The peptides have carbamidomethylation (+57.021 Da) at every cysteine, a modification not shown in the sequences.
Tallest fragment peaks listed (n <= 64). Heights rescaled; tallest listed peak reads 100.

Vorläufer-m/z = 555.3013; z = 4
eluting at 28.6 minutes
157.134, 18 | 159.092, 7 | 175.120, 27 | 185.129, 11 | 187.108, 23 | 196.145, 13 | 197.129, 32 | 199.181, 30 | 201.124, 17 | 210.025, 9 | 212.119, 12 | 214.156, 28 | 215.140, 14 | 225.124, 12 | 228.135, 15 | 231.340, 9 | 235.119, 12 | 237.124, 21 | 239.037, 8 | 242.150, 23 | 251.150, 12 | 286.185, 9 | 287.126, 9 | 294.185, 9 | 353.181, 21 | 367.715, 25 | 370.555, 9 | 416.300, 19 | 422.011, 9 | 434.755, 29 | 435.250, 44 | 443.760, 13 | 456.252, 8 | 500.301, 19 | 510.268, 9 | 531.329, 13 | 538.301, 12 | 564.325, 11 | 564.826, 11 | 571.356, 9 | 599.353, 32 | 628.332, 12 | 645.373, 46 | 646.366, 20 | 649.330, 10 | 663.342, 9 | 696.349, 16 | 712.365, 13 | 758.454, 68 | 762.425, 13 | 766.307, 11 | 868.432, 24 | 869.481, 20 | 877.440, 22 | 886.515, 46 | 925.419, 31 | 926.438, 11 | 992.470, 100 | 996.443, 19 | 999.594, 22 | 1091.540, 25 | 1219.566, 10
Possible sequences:
* IIRDTYDDVQIQINDLKR 99%
Mods: none; Chemical formula: C96H160N28O32; Theoretical neutral mass: 2217.1753 Da; Precursor mass error: +0.3 ppm; Cleavages seen: 12 of 17; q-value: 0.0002; Measured neutral mass: 2217.176 Da; Stretches of unproven order: I1-T5, L16-K17
Peaks accounted for:
m/z 175.120: y1+
m/z 199.181: a2+
m/z 214.156: int. QI-CO
m/z 228.135: int. VQ
m/z 242.150: int. QI
m/z 286.185: y2-NH3+
m/z 416.300: y3+
m/z 434.755: y7-H2O++
m/z 435.250: y7-NH3++
m/z 443.760: y7++
m/z 500.301: y8++
m/z 531.329: y4+
m/z 564.325: y9++
m/z 564.826: y9++ iso1
m/z 571.356: a5+
m/z 599.353: b5+
m/z 645.373: y5+
m/z 758.454: y6+
m/z 762.425: b6+
m/z 869.481: y7-NH3+
m/z 877.440: b7+
m/z 886.515: y7+
m/z 992.470: b8+
m/z 999.594: y8+
m/z 1091.540: b9+

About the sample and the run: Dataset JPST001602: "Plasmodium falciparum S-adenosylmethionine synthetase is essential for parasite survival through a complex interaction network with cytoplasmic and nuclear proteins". Conditions of this sample: organism: Plasmodium falciparum; strain: NF54; extract: streptavidin pull-down of biotinylated proteins; method: nanoLC-MS/MS Orbitrap Exploris 480 DDA positive mode. Digestion enzyme: trypsin. Fragmentation mode: HCD.